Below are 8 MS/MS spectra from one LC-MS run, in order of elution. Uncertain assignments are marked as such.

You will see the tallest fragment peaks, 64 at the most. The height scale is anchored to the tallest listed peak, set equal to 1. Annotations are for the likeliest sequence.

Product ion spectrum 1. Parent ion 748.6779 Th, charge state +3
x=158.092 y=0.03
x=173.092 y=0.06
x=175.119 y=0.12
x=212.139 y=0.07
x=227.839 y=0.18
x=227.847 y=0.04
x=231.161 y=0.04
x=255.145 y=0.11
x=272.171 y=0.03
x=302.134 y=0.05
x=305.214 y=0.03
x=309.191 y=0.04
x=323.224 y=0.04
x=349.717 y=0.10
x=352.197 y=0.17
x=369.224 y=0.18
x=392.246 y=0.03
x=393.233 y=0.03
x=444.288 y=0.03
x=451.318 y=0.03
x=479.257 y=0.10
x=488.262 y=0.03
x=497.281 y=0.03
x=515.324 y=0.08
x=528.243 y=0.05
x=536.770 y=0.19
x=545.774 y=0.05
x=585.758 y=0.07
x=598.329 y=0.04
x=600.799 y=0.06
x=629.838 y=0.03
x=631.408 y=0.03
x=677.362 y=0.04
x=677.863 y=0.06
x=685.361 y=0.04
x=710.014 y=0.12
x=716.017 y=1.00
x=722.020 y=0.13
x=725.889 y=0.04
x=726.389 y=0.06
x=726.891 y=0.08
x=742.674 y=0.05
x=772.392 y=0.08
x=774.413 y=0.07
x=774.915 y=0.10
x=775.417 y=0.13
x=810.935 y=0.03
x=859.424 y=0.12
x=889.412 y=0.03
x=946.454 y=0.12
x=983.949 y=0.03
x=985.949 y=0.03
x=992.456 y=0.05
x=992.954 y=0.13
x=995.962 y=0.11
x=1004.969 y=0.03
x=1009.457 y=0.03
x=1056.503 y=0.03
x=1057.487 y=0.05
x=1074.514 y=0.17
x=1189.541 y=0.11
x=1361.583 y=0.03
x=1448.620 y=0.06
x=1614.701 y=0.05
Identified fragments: 175.119 -> y1, 272.171 -> y2, 369.224 -> y3, 497.281 -> y4, 598.329 -> y5, 685.361 -> y6, 772.392 -> y7, 859.424 -> y8, 946.454 -> y9, 1074.514 -> y10, 1189.541 -> y11, 1361.583 -> y13, 1448.620 -> y14, 231.161 -> b1++, 528.243 -> b7++, 585.758 -> b8++, 158.092 -> y1-NH3, 255.145 -> y2-NH3, 352.197 -> y3-NH3, 1056.503 -> y10-H2O, 1057.487 -> y10-NH3, 1614.701 -> y16-H3PO4, 515.324 -> b2-NH3, 349.717 -> b4-H3PO4++, 393.233 -> b5-H3PO4++, 479.257 -> b7-H3PO4++, 536.770 -> b8-H3PO4++, 600.799 -> b9-H3PO4++, 889.412 -> b15-H3PO4++, 716.017 -> p-H3PO4+++, 742.674 -> p-H2O+++, 305.214 -> cleaved tag
Peptide: (tmtpro)-RAPS(ph)SGDDQSSSSTQPPR
ID confidence: high, 98%
Also possible: none in contention

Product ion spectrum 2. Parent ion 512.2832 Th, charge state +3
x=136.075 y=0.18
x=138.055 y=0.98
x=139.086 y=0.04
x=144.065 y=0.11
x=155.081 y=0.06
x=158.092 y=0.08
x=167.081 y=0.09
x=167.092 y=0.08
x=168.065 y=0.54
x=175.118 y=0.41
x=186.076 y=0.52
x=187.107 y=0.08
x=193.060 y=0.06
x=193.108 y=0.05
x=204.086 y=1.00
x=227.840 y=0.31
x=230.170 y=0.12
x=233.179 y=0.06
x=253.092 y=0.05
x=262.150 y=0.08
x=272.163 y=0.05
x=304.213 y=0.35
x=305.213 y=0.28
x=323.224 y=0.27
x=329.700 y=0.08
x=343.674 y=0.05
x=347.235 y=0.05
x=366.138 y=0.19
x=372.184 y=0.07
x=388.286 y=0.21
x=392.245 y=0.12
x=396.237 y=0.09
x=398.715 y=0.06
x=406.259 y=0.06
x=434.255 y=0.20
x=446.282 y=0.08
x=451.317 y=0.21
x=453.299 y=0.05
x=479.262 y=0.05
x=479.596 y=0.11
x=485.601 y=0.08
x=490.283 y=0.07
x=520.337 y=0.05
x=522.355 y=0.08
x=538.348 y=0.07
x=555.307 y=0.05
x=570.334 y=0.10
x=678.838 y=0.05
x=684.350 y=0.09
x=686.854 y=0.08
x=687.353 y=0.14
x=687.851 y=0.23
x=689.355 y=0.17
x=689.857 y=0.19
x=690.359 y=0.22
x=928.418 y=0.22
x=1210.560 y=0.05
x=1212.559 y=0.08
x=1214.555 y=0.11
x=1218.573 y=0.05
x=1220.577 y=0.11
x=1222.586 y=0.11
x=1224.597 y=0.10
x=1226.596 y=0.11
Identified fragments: 175.118 -> y1, 304.213 -> y2++, 392.245 -> b1, 555.307 -> b2, 684.350 -> b3, 928.418 -> b5, 158.092 -> y1-NH3, 136.075 -> imm(Y), 305.213 -> cleaved tag
Peptide: (tmtpro)-SYEEDK(tmtpro)R
ID confidence: fairly high, 90%
Also possible: none in contention

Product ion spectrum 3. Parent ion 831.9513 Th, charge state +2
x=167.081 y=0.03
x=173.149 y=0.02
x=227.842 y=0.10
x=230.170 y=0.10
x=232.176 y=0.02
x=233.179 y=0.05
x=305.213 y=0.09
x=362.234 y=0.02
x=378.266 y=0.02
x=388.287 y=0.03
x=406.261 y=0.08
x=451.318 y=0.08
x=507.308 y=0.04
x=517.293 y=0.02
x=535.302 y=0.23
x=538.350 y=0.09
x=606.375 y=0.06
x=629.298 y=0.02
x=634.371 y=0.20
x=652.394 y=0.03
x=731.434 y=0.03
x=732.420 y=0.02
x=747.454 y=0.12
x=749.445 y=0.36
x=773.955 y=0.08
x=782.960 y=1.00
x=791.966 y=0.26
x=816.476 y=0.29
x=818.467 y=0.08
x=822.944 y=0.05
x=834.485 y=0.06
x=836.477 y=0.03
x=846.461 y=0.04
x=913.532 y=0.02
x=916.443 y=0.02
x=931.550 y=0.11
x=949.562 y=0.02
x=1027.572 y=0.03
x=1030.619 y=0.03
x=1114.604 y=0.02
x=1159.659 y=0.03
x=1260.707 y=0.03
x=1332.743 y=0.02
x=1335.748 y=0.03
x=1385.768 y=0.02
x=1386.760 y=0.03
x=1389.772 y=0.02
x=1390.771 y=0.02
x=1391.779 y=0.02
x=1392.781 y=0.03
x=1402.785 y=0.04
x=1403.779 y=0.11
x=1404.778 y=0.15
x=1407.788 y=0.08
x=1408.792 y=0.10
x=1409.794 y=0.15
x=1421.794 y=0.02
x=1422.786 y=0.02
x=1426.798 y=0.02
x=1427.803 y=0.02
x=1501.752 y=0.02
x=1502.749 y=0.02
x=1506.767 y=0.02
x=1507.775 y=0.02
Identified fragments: 451.318 -> y1, 538.350 -> y2, 652.394 -> y3, 749.445 -> y4, 916.443 -> y5, 406.261 -> b1, 535.302 -> b2, 634.371 -> b3, 747.454 -> b4, 731.434 -> y4-H2O, 732.420 -> y4-NH3, 818.467 -> y5-H3PO4, 931.550 -> y6-H3PO4, 1030.619 -> y7-H3PO4, 1159.659 -> y8-H3PO4, 517.293 -> b2-H2O, 816.476 -> b5-H3PO4, 913.532 -> b6-H3PO4, 1027.572 -> b7-H3PO4, 1114.604 -> b8-H3PO4, 378.266 -> a1, 507.308 -> a2, 606.375 -> a3, 782.960 -> p-H3PO4++, 822.944 -> p-H2O++, 305.213 -> cleaved tag
Peptide: (tmtpro)-TEVLS(ph)PNSK(tmtpro)
ID confidence: high, 99%
Also possible: none in contention

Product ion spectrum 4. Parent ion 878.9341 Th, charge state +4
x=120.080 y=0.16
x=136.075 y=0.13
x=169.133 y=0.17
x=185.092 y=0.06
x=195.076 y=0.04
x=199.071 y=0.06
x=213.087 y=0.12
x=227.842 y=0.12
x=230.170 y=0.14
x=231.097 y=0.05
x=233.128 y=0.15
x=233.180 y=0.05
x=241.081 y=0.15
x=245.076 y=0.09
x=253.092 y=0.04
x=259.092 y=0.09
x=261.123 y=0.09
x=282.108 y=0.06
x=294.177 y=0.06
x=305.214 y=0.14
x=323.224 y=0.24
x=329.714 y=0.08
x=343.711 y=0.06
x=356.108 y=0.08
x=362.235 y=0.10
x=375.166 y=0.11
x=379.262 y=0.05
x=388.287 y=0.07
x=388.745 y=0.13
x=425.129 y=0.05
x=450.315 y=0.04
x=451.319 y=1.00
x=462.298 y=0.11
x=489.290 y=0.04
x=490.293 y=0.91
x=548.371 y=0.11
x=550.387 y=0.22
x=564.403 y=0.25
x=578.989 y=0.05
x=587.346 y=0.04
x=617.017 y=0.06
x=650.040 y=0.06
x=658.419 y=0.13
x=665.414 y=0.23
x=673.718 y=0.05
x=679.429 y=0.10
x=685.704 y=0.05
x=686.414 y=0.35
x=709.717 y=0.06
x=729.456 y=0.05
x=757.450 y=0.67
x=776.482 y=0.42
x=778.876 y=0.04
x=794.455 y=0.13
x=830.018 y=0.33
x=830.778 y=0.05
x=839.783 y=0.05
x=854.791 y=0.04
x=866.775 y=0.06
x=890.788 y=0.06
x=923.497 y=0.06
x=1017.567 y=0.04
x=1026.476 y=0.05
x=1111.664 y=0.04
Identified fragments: 451.319 -> y1, 564.403 -> y2, 679.429 -> y3, 776.482 -> y4, 388.745 -> y4++, 1026.476 -> y14++, 362.235 -> b1, 490.293 -> b2, 587.346 -> b3, 686.414 -> b4, 757.450 -> b5, 1017.567 -> b7, 462.298 -> a2, 658.419 -> a4, 729.456 -> a5, 185.092 -> int. PD-CO, 213.087 -> int. PD, 231.097 -> int. EE-CO, 233.128 -> int. PY-CO, 241.081 -> int. EE-H2O, 253.092 -> int. DH, 259.092 -> int. EE, 261.123 -> int. PY, 375.166 -> int. PYN, 120.080 -> imm(F), 136.075 -> imm(Y), 305.214 -> cleaved tag
Peptide: (tmtpro)-GQPVAPYNTTQFLM(ox)DDHDQEEPDLK(tmtpro)
ID confidence: fairly high, 90%
Also possible: none in contention

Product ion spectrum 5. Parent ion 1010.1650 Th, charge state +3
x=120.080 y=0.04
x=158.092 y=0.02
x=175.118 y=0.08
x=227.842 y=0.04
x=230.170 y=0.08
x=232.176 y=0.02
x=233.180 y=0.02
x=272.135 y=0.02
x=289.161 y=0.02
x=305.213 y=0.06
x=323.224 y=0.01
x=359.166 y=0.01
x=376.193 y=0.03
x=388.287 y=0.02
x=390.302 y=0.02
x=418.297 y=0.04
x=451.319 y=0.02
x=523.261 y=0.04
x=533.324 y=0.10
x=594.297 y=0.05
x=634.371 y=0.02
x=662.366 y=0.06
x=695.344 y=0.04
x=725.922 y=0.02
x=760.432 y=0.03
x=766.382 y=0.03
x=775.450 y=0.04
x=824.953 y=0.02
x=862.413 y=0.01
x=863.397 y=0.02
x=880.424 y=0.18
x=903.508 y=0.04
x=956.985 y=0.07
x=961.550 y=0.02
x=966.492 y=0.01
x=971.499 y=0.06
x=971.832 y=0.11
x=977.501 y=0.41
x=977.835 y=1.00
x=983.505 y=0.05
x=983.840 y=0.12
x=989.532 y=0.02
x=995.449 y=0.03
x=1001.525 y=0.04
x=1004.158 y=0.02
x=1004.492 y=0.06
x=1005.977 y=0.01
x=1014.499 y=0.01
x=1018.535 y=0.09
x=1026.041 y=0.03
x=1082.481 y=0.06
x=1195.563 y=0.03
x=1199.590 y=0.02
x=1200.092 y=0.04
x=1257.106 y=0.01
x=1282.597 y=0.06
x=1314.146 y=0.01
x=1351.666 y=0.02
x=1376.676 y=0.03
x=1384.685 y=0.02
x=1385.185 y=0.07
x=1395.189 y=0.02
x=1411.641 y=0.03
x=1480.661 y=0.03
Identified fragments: 175.118 -> y1, 289.161 -> y2, 376.193 -> y3, 523.261 -> y4, 594.297 -> y5, 695.344 -> y6, 766.382 -> y7, 880.424 -> y8, 995.449 -> y9, 1082.481 -> y10, 1195.563 -> y11, 1282.597 -> y12, 1411.641 -> y13, 1005.977 -> y15++, 418.297 -> b1, 533.324 -> b2, 662.366 -> b3, 775.450 -> b4, 903.508 -> b5, 1018.535 -> b6, 725.922 -> b7++, 158.092 -> y1-NH3, 272.135 -> y2-NH3, 359.166 -> y3-NH3, 862.413 -> y8-H2O, 863.397 -> y8-NH3, 1480.661 -> y14-H3PO4, 956.985 -> y15-H3PO4++, 1014.499 -> y16-H3PO4++, 1199.590 -> y19-H3PO4++, 1257.106 -> y20-H3PO4++, 760.432 -> b8-H3PO4++, 824.953 -> b9-H3PO4++, 1026.041 -> b13-H3PO4++, 390.302 -> a1, 634.371 -> a3, 977.501 -> p-H3PO4+++, 1004.158 -> p-H2O+++, 1004.492 -> p-NH3+++, 120.080 -> imm(F), 305.213 -> cleaved tag, 977.835 -> p-H3PO4+++ M+1, 1200.092 -> y19-H3PO4++ M+1
Peptide: (tmtpro)-LDELQDK(tmtpro)S(ph)ESLSDNATAFSNR
ID confidence: high, 99%
Also possible: none in contention

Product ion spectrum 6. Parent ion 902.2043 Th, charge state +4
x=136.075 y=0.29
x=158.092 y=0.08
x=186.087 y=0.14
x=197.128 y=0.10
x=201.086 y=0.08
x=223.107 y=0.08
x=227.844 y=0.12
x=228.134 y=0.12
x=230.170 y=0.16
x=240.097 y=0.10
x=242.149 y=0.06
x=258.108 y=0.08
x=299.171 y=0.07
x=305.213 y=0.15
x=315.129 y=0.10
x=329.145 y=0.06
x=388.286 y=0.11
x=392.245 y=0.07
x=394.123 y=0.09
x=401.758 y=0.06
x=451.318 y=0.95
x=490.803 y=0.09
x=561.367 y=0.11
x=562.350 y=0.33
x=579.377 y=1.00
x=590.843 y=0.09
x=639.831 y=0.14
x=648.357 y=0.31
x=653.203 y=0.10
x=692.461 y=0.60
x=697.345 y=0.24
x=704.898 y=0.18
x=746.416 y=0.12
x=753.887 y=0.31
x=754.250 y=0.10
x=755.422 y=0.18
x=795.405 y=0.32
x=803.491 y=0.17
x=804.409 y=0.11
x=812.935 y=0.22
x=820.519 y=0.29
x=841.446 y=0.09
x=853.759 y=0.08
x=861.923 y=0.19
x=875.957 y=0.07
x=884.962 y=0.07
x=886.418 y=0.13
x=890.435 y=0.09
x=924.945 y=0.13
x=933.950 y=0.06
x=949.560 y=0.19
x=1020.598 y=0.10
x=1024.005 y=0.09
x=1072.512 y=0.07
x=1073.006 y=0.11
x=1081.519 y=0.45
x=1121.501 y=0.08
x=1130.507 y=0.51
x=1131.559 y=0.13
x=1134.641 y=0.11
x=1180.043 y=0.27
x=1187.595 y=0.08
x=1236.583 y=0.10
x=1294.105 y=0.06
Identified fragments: 451.318 -> y1, 579.377 -> y2, 692.461 -> y3, 820.519 -> y4, 949.560 -> y5, 1020.598 -> y6, 1134.641 -> y7, 392.245 -> b1, 639.831 -> b6++, 697.345 -> b7++, 753.887 -> b8++, 804.409 -> b9++, 861.923 -> b10++, 890.435 -> b11++, 933.950 -> b12++, 1130.507 -> b15++, 1180.043 -> b16++, 1236.583 -> b17++, 561.367 -> y2-H2O, 562.350 -> y2-NH3, 803.491 -> y4-NH3, 490.803 -> b4-H3PO4++, 590.843 -> b6-H3PO4++, 648.357 -> b7-H3PO4++, 704.898 -> b8-H3PO4++, 755.422 -> b9-H3PO4++, 795.405 -> b9-H2O++, 812.935 -> b10-H3PO4++, 841.446 -> b11-H3PO4++, 884.962 -> b12-H3PO4++, 924.945 -> b12-H2O++, 1024.005 -> b14-H3PO4++, 1081.519 -> b15-H3PO4++, 1121.501 -> b15-H2O++, 1187.595 -> b17-H3PO4++, 158.092 -> int. NA-CO, 186.087 -> int. NA, 201.086 -> int. AE, 228.134 -> int. LN, 240.097 -> int. EQ-H2O, 242.149 -> int. QL, 258.108 -> int. EQ, 299.171 -> int. LNA, 315.129 -> int. NAE, 329.145 -> int. AEQ, 394.123 -> int. YDD, 136.075 -> imm(Y), 305.213 -> cleaved tag
Peptide: (tmtpro)-SS(ph)K(tmtpro)SAEDLTDGSYDDVLNAEQLQK(tmtpro)
ID confidence: low, 45%
Also possible: (tmtpro)-SSK(tmtpro)S(ph)AEDLTDGSYDDVLNAEQLQK(tmtpro) [low, 45%]
Same sequence; the site is what is uncertain.

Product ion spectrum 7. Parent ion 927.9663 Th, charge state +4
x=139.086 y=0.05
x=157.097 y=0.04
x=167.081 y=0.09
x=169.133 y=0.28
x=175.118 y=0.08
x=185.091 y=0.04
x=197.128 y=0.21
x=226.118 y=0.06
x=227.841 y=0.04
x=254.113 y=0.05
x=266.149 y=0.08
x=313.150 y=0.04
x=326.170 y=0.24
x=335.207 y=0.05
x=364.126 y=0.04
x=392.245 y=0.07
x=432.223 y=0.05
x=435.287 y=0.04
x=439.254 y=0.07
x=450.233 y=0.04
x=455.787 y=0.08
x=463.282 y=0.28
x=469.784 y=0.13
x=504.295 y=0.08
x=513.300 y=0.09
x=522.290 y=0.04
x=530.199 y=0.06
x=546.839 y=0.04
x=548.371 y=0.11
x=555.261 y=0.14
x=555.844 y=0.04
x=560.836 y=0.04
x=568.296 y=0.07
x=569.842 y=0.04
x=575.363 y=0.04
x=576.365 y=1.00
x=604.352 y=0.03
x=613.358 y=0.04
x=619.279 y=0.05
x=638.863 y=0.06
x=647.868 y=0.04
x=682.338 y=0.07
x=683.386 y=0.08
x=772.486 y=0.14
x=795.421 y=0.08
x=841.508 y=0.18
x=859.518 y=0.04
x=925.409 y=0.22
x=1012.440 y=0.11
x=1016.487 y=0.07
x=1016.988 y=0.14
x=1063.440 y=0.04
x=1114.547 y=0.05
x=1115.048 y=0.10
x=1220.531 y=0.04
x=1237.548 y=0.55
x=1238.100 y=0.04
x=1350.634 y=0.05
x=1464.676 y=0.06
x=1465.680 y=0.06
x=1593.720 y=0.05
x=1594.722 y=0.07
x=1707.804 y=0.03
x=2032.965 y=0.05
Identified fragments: 175.118 -> y1, 555.261 -> y4, 925.409 -> y8, 1012.440 -> y9, 1237.548 -> y11, 619.279 -> y11++, 1350.634 -> y12, 1464.676 -> y13, 1593.720 -> y14, 1016.487 -> y18++, 1114.547 -> y20++, 392.245 -> b1, 463.282 -> b2, 576.365 -> b3, 772.486 -> b5, 1220.531 -> y11-NH3, 841.508 -> b6-H3PO4, 435.287 -> a2, 548.371 -> a3, 157.097 -> int. PS-CO, 167.081 -> int. PS-H2O, 169.133 -> int. PV-CO, 185.091 -> int. PS, 197.128 -> int. PV, 226.118 -> int. PQ, 313.150 -> int. PQS, 326.170 -> int. PVE, 364.126 -> int. PVS(ph), 439.254 -> int. PVEI, 522.290 -> int. PVPVE, 568.296 -> int. PVEIE, 682.338 -> int. PVEIEN, 1016.988 -> y18++ M+1, 1115.048 -> y20++ M+1, 1465.680 -> y13 M+1, 1594.722 -> y14 M+1
Peptide: (tmtpro)-SALPVS(ph)PSISSAPVPVEIENLPQSPGTDQHDR
ID confidence: low, 50%
Also possible: (tmtpro)-SALPVSPS(ph)ISSAPVPVEIENLPQSPGTDQHDR [very low, 35%]
Same sequence; the site is what is uncertain.

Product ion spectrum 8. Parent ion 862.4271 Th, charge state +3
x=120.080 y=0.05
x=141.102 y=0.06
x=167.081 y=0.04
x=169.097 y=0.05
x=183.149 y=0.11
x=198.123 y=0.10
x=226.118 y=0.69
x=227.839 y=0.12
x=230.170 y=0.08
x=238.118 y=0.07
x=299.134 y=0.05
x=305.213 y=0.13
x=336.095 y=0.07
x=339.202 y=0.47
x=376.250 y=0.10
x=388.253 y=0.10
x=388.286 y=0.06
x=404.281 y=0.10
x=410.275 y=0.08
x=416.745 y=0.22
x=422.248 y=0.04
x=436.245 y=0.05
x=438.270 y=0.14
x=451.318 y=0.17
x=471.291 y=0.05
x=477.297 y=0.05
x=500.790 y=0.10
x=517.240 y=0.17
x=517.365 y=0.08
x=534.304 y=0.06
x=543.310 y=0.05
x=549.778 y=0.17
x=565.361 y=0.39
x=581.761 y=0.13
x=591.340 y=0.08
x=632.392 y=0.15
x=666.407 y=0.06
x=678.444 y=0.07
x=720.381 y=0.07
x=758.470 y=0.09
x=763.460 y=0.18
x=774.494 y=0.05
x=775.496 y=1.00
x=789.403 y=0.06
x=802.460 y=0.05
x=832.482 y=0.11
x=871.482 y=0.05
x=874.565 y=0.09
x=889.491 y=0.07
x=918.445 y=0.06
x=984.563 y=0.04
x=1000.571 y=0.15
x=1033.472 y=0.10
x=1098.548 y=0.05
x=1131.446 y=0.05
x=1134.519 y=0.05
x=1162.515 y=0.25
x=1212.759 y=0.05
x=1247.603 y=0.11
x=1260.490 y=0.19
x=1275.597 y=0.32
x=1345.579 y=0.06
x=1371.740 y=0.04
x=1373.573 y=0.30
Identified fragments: 451.318 -> y1, 565.361 -> y2, 666.407 -> y3, 763.460 -> y4, 1098.548 -> y7, 549.778 -> y7++, 404.281 -> b1, 517.365 -> b2, 632.392 -> b3, 832.482 -> y5-H3PO4, 416.745 -> y5-H3PO4++, 1000.571 -> y7-H3PO4, 500.790 -> y7-H3PO4++, 802.460 -> b5-H3PO4, 889.491 -> b6-H3PO4, 336.095 -> int. PAS(ph), 305.213 -> cleaved tag
Peptide: (tmtpro)-VLDTS(ph)SLTQSAPAS(ph)PTNK(tmtpro)
ID confidence: low, 40%
Also possible: (tmtpro)-VLDT(ph)SSLTQSAPAS(ph)PTNK(tmtpro) [very low, 25%]; (tmtpro)-VLDTSS(ph)LTQSAPAS(ph)PTNK(tmtpro) [very low, 20%]; (tmtpro)-VLDTSSLT(ph)QSAPAS(ph)PTNK(tmtpro) [very low, 10%]
Same sequence; the site is what is uncertain.

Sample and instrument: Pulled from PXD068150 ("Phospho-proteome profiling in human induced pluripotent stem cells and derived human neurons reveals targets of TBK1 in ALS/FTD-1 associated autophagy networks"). Sample species: Homo sapiens. Conditions of this sample: method: TMTpro 18-plex, Orbitrap HCD MS2. The digesting enzyme was trypsin. Note that fragmentation was by HCD.